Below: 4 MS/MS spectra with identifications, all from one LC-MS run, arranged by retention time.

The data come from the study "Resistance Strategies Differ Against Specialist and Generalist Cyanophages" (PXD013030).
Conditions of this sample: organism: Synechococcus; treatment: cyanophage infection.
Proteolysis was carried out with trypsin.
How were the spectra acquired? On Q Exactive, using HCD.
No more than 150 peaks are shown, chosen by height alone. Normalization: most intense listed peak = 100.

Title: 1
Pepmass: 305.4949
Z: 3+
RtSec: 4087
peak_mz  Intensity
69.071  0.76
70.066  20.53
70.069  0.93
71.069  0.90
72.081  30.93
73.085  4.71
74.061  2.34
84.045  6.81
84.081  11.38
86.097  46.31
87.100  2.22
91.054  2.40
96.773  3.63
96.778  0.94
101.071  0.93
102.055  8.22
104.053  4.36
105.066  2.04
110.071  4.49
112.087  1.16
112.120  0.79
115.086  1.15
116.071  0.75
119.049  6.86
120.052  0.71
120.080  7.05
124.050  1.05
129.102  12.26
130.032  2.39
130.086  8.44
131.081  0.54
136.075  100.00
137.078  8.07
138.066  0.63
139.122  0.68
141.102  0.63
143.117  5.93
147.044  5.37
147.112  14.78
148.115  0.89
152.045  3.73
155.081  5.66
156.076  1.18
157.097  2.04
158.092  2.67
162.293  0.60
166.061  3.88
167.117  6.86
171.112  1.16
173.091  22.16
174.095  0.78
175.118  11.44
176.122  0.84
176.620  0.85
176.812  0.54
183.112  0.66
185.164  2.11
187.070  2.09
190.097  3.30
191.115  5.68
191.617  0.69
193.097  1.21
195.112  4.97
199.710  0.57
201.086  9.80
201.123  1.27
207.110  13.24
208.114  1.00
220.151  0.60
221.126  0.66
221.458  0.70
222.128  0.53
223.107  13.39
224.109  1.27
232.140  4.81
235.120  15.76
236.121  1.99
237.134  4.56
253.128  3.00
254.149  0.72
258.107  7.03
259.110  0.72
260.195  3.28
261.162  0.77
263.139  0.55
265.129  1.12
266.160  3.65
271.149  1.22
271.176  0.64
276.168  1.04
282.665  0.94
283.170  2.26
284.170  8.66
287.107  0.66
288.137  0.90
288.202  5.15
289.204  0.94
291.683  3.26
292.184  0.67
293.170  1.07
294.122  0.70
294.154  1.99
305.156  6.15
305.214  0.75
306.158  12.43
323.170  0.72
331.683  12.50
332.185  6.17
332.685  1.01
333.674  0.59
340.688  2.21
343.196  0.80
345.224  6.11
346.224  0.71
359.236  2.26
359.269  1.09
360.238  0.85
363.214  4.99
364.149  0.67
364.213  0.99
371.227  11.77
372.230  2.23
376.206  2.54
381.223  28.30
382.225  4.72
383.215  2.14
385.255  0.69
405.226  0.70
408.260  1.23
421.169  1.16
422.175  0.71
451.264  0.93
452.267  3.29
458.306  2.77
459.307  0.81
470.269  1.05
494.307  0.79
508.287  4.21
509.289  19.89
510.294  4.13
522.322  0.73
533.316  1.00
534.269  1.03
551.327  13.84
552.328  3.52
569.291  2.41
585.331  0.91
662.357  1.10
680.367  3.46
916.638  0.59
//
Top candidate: YAEGLPHK, probability 99%
Explained peaks: imm. Y = 136.075 | imm. L/I = 86.097 | y3 = 381.223 | internal-AE-CO = 173.091 | imm. P = 70.066 | internal-PH = 235.120 | y1 = 147.112 | y5 = 551.327 | a2 = 207.110 | y6-H2O^2+ = 331.683 | y1-H2O = 129.102 | imm. K-NH3 = 84.081 | internal-AE = 201.086 | y2 = 284.170 | y1-NH3 = 130.086 | imm. E = 102.055 | imm. Y isotope = 137.078 | internal-AEG = 258.107 | imm. E-H2O = 84.045 | y6-H2O^2+ isotope = 332.185 | internal-GL-CO = 143.117 | y3^2+ = 191.115 | y3-H2O = 363.214 | y3 isotope = 382.225 | imm. H = 110.071 | y2-H2O = 266.160 | y5 isotope = 552.328 | y6 = 680.367 | y7^2+ = 376.206 | y1^2+ = 74.061 | imm. L/I isotope = 87.100 | y6^2+ = 340.688 | internal-EG = 187.070 | internal-PH isotope = 236.121 | internal-GL = 171.112 | b4 = 421.169 | y6-H2O = 662.357 | y5^2+ = 276.168 | y6-H2O^2+ 2nd isotope = 332.685 | a2 isotope = 208.114 | imm. P isotope = 71.069 | y1 isotope = 148.115 | y4 = 494.307 | internal-AE-CO isotope = 174.095 | internal-AEG isotope = 259.110 | b4 isotope = 422.175 | y3^2+ isotope = 191.617 | b3 = 364.149

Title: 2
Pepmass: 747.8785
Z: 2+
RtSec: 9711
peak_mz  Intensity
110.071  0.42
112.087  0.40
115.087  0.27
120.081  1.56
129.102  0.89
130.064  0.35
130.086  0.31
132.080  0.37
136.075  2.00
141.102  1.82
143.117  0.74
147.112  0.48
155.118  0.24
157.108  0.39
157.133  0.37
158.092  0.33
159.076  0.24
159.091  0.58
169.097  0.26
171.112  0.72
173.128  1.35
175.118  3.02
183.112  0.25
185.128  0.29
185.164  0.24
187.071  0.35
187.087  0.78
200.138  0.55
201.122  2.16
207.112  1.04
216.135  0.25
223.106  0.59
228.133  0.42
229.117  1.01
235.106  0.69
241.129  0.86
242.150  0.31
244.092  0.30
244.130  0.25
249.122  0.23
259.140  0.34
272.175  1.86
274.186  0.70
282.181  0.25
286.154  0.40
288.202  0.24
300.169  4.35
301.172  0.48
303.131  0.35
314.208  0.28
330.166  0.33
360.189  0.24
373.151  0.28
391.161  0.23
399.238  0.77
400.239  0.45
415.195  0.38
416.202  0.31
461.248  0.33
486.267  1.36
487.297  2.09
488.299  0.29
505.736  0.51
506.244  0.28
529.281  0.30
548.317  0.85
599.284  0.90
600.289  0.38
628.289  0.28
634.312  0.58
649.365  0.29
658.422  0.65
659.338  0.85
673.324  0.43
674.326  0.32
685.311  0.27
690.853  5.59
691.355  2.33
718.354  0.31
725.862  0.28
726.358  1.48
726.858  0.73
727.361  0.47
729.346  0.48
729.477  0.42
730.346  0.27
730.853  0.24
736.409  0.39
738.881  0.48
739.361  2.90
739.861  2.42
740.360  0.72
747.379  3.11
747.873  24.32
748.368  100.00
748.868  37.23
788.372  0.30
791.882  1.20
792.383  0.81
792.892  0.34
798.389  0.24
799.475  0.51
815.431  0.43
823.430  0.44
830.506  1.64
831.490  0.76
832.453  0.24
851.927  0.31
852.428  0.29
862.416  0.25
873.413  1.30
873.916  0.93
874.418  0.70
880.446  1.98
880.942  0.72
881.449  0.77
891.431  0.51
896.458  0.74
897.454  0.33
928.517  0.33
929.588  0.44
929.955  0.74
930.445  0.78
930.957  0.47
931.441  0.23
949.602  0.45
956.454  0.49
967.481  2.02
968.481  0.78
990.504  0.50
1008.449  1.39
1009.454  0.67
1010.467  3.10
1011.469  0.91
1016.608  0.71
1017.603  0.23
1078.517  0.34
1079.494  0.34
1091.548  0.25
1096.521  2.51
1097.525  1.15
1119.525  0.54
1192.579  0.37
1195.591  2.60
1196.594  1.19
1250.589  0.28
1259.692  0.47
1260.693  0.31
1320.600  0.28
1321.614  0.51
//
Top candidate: LWVESGSSTPYLR, probability 99%
Explained peaks: b2 = 300.169 | y1 = 175.118 | prec-NH3^2+ = 739.361 | y11 = 1195.591 | y10 = 1096.521 | prec-NH3^2+ isotope = 739.861 | y9 = 967.481 | imm. Y = 136.075 | y8 = 880.446 | a2 = 272.175 | y11 isotope = 1196.594 | y10 isotope = 1097.525 | y4 = 548.317 | y9 isotope = 968.481 | y8 isotope = 881.449 | b3 = 399.238 | prec-NH3^2+ 2nd isotope = 740.360 | imm. W = 159.091 | b2 isotope = 301.172 | prec-H2O^2+ = 738.881 | b3 isotope = 400.239 | y7 = 823.430 | imm. R-NH3 = 112.087 | y1-H2O = 157.108 | internal-WVE = 415.195 | y10-NH3 = 1079.494 | y10-H2O = 1078.517 | y1-NH3 = 158.092 | y5 = 649.365 | y6-NH3^2+ = 360.189 | y2 = 288.202

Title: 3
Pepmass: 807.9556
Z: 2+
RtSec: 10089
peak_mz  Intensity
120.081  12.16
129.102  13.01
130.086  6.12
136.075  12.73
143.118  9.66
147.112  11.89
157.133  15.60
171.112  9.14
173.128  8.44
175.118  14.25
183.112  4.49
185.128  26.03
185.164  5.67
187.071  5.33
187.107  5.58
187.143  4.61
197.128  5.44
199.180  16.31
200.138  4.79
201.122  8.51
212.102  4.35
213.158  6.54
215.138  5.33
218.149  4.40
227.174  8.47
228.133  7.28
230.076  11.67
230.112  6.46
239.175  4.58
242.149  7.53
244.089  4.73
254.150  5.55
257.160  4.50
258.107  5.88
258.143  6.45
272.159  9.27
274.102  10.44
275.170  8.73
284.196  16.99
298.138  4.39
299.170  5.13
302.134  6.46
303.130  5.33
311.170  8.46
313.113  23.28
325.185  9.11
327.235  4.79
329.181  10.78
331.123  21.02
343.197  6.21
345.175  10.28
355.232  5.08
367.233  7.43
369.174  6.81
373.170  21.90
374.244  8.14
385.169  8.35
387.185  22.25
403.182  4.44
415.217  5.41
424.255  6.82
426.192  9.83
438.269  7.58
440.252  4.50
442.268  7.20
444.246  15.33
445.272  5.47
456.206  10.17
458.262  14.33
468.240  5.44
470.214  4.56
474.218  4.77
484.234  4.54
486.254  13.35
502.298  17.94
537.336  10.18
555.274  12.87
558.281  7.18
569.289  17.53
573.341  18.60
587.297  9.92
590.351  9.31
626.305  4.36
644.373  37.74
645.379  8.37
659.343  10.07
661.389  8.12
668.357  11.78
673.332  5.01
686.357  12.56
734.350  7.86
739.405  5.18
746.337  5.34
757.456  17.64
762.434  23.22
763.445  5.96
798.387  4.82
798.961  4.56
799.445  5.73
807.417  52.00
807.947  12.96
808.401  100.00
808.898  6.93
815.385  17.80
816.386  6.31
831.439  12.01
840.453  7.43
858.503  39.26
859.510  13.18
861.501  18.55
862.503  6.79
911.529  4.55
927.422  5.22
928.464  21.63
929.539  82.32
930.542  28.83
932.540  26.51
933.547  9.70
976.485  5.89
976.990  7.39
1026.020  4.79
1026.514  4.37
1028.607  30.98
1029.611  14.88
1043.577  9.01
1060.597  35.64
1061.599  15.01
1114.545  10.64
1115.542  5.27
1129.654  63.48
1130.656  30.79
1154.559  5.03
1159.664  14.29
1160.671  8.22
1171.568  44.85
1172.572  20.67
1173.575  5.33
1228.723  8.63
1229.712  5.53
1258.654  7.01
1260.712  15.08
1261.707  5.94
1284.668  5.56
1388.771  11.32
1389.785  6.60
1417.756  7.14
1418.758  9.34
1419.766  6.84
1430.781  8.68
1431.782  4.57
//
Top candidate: IASDVTVATIAAGAVQK, probability 99%
Explained peaks: y10 = 929.539 | y12 = 1129.654 | y9 = 858.503 | y7 = 644.373 | y11 = 1028.607 | y12 isotope = 1130.656 | y10 isotope = 930.542 | b2 = 185.128 | b4 = 387.185 | internal-ASDV = 373.170 | y5 = 502.298 | y8 = 757.456 | b6-H2O = 569.289 | a2 = 157.133 | y11 isotope = 1029.611 | a5 = 458.262 | b5 = 486.254 | y9 isotope = 859.510 | y1-H2O = 129.102 | y1 = 147.112 | b7-H2O = 668.357 | internal-ASD = 274.102 | b6 = 587.297 | b3 = 272.159 | y2 = 275.170 | y15 = 1430.781 | y13 = 1228.723 | y7 isotope = 645.379 | b9-H2O = 840.453 | internal-GAV = 228.133 | b4-H2O = 369.174 | internal-SDV = 302.134 | y2-NH3 = 258.143 | y1-NH3 = 130.086 | prec-NH3^2+ = 799.445 | b3-H2O = 254.150 | y4 = 445.272 | b5-H2O = 468.240 | internal-DVTV = 415.217 | b8-H2O = 739.405 | internal-AVQ = 299.170 | y15 isotope = 1431.782 | y10-H2O = 911.529 | y2-H2O = 257.160 | internal-SDVT = 403.182
Further peaks fit a co-eluting peptide: DNTIGWLEQNPEAK/2 at m/z 807.89, with y2 = 218.149 | b2 = 230.076 | b3 = 331.123 | y4 = 444.246 | y7 = 815.385 | y9 = 1114.545 | y10 = 1171.568

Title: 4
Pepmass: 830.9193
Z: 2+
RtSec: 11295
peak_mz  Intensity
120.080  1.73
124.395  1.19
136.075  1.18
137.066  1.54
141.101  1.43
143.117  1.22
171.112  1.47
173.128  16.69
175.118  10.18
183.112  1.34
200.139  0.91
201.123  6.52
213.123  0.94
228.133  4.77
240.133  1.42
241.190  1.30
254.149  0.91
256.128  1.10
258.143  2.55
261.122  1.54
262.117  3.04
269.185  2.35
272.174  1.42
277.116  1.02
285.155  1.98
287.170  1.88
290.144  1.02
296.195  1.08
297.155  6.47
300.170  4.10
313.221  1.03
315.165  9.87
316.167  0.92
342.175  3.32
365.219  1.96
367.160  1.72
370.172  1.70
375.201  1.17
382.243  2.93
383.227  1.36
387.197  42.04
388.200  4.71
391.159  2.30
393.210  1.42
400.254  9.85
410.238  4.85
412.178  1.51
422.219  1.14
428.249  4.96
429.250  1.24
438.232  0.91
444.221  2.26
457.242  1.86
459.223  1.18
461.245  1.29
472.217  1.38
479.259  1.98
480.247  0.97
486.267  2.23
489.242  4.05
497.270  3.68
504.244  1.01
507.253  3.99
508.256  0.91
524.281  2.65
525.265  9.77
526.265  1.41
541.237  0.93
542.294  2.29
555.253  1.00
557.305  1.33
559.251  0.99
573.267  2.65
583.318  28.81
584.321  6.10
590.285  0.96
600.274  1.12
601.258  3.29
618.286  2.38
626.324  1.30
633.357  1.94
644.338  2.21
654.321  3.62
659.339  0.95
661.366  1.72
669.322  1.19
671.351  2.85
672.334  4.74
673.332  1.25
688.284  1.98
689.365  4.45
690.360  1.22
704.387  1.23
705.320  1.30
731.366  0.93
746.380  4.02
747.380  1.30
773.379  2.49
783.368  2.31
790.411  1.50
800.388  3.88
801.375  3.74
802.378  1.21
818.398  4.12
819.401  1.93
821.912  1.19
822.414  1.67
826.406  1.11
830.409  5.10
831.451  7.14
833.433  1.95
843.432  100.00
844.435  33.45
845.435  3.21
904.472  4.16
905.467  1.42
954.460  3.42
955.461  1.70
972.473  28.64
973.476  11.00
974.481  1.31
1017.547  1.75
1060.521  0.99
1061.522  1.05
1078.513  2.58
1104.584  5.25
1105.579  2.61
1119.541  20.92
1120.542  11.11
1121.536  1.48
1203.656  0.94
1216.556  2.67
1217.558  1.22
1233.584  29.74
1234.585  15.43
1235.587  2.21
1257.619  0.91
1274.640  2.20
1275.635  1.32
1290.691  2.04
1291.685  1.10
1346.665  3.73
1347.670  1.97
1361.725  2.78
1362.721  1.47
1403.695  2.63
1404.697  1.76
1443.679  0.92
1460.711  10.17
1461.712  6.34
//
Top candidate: SLGGLNFEPYPVPDR, probability 99%
Explained peaks: y7 = 843.432 | y3 = 387.197 | y7 isotope = 844.435 | y10 = 1233.584 | y5 = 583.318 | y8 = 972.473 | y9 = 1119.541 | a2 = 173.128 | y10 isotope = 1234.585 | y9 isotope = 1120.542 | y8 isotope = 973.476 | y1 = 175.118 | y13 = 1460.711 | b4 = 315.165 | a5 = 400.254 | b6-NH3 = 525.265 | b2 = 201.123 | b4-H2O = 297.155 | y13 isotope = 1461.712 | y5 isotope = 584.321 | b5 = 428.249 | b5-H2O = 410.238 | internal-LN = 228.133 | b7-NH3 = 672.334 | y3 isotope = 388.200 | b7 = 689.365 | b8 = 818.398 | y6 = 746.380 | b8-H2O = 800.388 | b8-NH3 = 801.375 | y11 = 1346.665 | y8-H2O = 954.460 | internal-GGLN = 342.175 | y7 2nd isotope = 845.435 | internal-NF = 262.117 | b7-H2O = 671.351 | y10-NH3 = 1216.556 | b6-H2O = 524.281 | y12 = 1403.695 | b10 = 1078.513 | b3 = 258.143 | internal-NFE = 391.159 | b6 = 542.294 | y4 = 486.267 | y10 2nd isotope = 1235.587 | b12 = 1274.640 | internal-GLN = 285.155 | y11 isotope = 1347.670 | b8 isotope = 819.401 | a4 = 287.170 | internal-PYPV = 457.242 | y12 isotope = 1404.697 | imm. F = 120.080 | a7 = 661.366 | y3-NH3 = 370.172 | y8-H2O isotope = 955.461 | prec-H2O^2+ isotope = 822.414 | internal-PY = 261.122 | a8 = 790.411 | y9 2nd isotope = 1121.536 | internal-LG = 171.112 | b3-H2O = 240.133 | b6-NH3 isotope = 526.265 | b2-H2O = 183.112 | b12 isotope = 1275.635 | y8 2nd isotope = 974.481 | y6 isotope = 747.380 | b7-NH3 isotope = 673.332 | b5 isotope = 429.250 | internal-LG-CO = 143.117 | y10-NH3 isotope = 1217.558 | b8-NH3 isotope = 802.378 | internal-PYPVPD = 669.322 | prec-H2O^2+ = 821.912 | imm. Y = 136.075 | internal-LNF = 375.201 | y7^2+ = 422.219 | y7-NH3 = 826.406 | internal-FE = 277.116 | y2 = 290.144 | internal-LNFE = 504.244 | b4 isotope = 316.167 | y13-NH3 = 1443.679 | internal-LN-CO = 200.139 | b12-NH3 = 1257.619